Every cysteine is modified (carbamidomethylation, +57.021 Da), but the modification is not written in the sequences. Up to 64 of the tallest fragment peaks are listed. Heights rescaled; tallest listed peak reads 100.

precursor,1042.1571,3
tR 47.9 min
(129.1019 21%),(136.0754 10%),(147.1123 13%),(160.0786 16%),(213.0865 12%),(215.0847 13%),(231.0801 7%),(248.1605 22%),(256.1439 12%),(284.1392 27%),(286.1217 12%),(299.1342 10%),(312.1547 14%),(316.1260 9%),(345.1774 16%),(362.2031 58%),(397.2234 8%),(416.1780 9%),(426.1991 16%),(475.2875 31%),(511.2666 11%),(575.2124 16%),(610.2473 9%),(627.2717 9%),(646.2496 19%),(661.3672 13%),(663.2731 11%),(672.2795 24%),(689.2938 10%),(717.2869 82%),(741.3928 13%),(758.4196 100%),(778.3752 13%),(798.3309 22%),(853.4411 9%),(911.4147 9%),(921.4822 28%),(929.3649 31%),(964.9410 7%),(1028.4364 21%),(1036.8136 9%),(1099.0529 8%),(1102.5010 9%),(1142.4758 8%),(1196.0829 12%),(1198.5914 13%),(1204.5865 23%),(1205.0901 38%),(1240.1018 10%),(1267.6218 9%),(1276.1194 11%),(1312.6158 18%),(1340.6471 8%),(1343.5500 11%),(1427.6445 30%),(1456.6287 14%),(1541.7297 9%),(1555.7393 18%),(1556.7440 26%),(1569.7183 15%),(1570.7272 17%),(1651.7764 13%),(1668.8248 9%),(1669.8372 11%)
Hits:
1. M[+15.9949]T[-18.0106]AGSEAAPDVNNSLIKDDFEYPWINTK (50%)
2. M[+15.9949]TAGS[-18.0106]EAAPDVNNSLIKDDFEYPWINTK (20%)
3. M[+15.9949]TAGSE[-18.0106]AAPDVNNSLIKDDFEYPWINTK (20%)
Same sequence; the site is what is uncertain.
Observed mass: 3123.449 Da
Identified fragments under the best match:
129.10: y1-H2O
136.08: immonium Y
147.11: y1
213.09: int PD
231.08: b2
248.16: y2
256.14: int PW-CO
284.14: int PW
299.13: int T[-18.0106]AGS
312.15: int PDV
316.13: int NNS
345.18: y3-NH3
362.20: y3
397.22: int PWI
426.20: int PDVN
475.29: y4
511.27: int PWIN
575.21: b6
627.27: int PDVNNS
646.25: b7
661.37: y5
689.29: a8
717.29: b8
741.39: y6-NH3
758.42: y6
778.38: y12++
921.48: y7
929.36: b10
1028.44: b11
1102.50: b21++
1142.48: b12
1196.08: y20-NH3++
1204.59: y20++
1205.09: y20++ M+1
1240.10: y21++
1312.62: y10
1343.55: b14
1427.64: y11
1456.63: b15
1541.73: a16
1555.74: y12
1556.74: y12 M+1
1569.72: b16
1570.73: b16 M+1
1668.82: y13
1669.84: y13 M+1

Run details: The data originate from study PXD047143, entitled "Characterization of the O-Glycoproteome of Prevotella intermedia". The biological material was derived from Prevotella intermedia ATCC 25611 = DSM 20706. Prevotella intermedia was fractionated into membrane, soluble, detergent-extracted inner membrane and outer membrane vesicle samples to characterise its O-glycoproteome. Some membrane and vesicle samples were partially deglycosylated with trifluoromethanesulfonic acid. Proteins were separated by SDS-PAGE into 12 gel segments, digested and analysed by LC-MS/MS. Recorded for this sample: strain: ATCC 25611. The proteins underwent trypsin digestion. MS/MS acquired on Orbitrap Fusion Lumos.